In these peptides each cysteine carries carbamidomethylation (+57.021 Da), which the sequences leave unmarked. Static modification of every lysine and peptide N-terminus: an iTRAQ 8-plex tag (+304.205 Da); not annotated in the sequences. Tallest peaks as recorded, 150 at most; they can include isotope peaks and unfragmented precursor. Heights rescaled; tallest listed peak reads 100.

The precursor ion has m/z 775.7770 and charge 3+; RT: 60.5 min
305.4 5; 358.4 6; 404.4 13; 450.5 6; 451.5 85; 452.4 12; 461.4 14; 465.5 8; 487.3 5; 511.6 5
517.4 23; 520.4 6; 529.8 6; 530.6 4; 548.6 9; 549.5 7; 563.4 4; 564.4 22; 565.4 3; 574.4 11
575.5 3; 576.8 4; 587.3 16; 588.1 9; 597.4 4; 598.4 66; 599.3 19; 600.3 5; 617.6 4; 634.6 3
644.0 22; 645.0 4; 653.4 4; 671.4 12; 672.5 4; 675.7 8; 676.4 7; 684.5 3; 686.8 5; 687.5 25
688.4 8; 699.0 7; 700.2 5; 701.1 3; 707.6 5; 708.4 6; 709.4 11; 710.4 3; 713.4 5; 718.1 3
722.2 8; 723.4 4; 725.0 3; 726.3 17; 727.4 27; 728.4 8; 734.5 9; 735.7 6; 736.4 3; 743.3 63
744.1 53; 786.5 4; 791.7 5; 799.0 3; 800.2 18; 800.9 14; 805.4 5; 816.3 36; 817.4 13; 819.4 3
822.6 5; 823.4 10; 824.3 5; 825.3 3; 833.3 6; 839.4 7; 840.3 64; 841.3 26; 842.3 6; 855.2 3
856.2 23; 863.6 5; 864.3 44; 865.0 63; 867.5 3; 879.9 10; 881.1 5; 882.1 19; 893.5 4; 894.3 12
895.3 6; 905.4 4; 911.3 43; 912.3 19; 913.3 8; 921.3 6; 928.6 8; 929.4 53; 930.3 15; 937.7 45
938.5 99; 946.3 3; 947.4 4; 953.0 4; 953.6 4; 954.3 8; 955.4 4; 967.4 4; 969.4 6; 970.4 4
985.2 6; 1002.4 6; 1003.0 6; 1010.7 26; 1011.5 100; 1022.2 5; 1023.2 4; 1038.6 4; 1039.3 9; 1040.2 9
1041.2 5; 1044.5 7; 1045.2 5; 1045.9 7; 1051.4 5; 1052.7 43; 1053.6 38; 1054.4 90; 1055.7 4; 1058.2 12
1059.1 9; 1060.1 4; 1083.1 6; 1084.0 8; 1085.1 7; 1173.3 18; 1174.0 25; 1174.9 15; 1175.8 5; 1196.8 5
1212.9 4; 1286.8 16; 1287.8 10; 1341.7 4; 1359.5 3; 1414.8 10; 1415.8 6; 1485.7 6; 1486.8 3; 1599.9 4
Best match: GVLLEIEDLQANQFK
Chance of being right: 99%
Mods: only the fixed ones
Mass error: -4.7 ppm
Explained intensity: 44%
Bond coverage: 12 of 14
Order not shown by the fragments: G1-V2, E7-D8
Fragment assignments: 451.5: y1, 598.4: y2, 726.3: y3, 840.3: y4, 911.3: y5, 1039.3: y6, 461.4: b2, 574.4: b3, 687.5: b4, 816.3: b5, 929.4: b6, 587.3: b8 2+, 1286.8: b9, 644.0: b9 2+, 1414.8: b10, 1485.7: b11, 743.3: b11 2+, 1599.9: b12, 800.2: b12 2+, 865.0: b13 2+, 938.5: b14 2+, 709.4: y3-NH3, 823.4: y4-NH3, 734.5: b11-H2O 2+, 452.4: y1 isotope, 575.5: b3 isotope, 599.3: y2 isotope, 688.4: b4 isotope, 710.4: y3-NH3 isotope, 817.4: b5 isotope, 824.3: y4-NH3 isotope, 841.3: y4 isotope, 912.3: y5 isotope, 930.3: b6 isotope, 1287.8: b9 isotope, 1415.8: b10 isotope, 1486.8: b11 isotope

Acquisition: Biological source: Rattus rattus. Experimental condition: material: INS-1E insulinoma cells; strain: INS-1E. The digestion used trypsin. The instrument was LTQ Orbitrap Velos, and the fragmentation method was CID. Expect fragment mass errors of up to 0.5 m/z.